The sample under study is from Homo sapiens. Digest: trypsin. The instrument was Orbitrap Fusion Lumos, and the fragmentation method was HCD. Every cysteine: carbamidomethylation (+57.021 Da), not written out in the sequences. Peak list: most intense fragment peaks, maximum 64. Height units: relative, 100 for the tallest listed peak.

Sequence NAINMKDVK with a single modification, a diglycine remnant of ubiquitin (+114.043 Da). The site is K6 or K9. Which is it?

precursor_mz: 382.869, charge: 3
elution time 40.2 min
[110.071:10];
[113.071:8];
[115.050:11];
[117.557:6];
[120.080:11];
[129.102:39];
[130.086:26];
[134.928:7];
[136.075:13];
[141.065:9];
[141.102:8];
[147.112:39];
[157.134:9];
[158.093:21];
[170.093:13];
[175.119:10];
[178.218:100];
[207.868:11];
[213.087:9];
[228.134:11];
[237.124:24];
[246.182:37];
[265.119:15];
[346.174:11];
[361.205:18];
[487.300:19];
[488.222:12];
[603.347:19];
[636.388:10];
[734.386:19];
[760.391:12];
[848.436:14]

Judged by y1+ at 147.112, y2+ at 246.182 and y3+ at 361.205, the fit is to K6 and not to K9. The modification resides on K6; written in full, NAINMK(gg)DVK.

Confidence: 0.99
Peak assignments: 147.112 [y1+], 246.182 [y2+], 361.205 [y3+], 603.347 [y4+], 734.386 [y5+], 848.436 [y6+], 129.102 [y1-H2O+], 130.086 [y1-NH3+], 158.093 [a2+]